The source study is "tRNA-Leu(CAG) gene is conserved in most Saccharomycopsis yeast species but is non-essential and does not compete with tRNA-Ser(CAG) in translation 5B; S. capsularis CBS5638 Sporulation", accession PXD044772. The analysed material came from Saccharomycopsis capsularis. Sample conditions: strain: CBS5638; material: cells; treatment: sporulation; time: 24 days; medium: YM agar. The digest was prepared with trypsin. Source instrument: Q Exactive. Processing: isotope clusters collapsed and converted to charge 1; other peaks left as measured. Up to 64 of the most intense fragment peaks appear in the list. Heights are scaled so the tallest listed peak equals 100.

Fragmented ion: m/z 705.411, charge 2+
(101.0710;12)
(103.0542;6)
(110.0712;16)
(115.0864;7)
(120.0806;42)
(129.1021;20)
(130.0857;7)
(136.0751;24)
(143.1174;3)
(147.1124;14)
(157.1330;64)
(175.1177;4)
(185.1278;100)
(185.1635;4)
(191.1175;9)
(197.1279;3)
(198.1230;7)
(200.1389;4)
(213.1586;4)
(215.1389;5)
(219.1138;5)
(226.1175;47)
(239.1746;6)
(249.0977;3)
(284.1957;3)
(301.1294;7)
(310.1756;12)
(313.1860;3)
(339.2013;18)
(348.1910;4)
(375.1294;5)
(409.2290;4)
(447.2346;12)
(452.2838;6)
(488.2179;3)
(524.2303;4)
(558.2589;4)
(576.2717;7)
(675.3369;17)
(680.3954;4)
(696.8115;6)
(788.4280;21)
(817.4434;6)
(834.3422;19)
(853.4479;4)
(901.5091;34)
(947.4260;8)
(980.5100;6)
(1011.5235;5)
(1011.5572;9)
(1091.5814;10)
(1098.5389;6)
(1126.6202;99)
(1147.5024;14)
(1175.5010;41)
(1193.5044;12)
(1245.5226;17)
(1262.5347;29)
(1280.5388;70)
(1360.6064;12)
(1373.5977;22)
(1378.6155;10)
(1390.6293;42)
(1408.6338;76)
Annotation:
y1: 147.1124
y2: 310.1756
b4: 313.1860
b8: 788.4280
b9: 901.5091
y1-H2O: 129.1021
y1-NH3: 130.0857
a2: 101.0710
imm F: 120.0806
imm Y: 136.0751
Proposed peptides:
#1 AGAIFQSLLAKYK	0.95
Molecular formula: C67H108N16O17 | Monoisotopic mass: 1408.8078 Da | Share of listed intensity explained: 17% | Bonds covered: 5 of 12 | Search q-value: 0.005 | Neutral mass: 1408.807 Da | Order not fixed by the main ion series: A1-I4, F5-L8, A10-K11